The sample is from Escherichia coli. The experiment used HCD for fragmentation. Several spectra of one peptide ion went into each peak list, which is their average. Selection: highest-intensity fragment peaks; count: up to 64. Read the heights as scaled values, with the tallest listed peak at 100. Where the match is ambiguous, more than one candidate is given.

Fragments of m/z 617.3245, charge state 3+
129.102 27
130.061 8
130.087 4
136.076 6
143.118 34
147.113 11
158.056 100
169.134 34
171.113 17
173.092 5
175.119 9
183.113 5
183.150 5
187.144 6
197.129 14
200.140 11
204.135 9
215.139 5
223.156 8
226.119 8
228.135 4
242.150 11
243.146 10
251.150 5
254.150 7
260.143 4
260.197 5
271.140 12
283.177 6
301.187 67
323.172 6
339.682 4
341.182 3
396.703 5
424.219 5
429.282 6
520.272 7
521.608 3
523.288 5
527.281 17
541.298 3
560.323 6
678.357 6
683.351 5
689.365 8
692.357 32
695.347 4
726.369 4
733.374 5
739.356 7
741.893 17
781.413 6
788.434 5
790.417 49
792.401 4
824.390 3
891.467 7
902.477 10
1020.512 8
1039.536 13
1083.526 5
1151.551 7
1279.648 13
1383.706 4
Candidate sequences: {"[Carbamyl]-NIPVGSTVHNVEMKPGK": 0.99}
Molecular formula: C79H132N24O25S
Protein match: Large ribosomal subunit protein uL2 (rplB, P60422)
Location: 134-150
Annotated peaks:
ion	m/z
y1-18	129.102
a1	130.061
y1-17	130.087
y1	147.113
b1	158.056
int PV-28	169.134
int PV	197.129
y2	204.135
a2	243.146
int PVG	254.150
int MK	260.143
b2	271.140
y3-18	283.177
y3	301.187
int PVGS	341.182
y4	429.282
y9^2	520.272
y15^3	527.281
int PVGSTV	541.298
y5	560.323
y13-18^2	683.351
y6	689.365
y13^2	692.357
y14-17^2	733.374
y14^2	741.893
y15-18^2	781.413
y7	788.434
y15^2	790.417
y8	902.477
y9	1039.536
y13	1383.706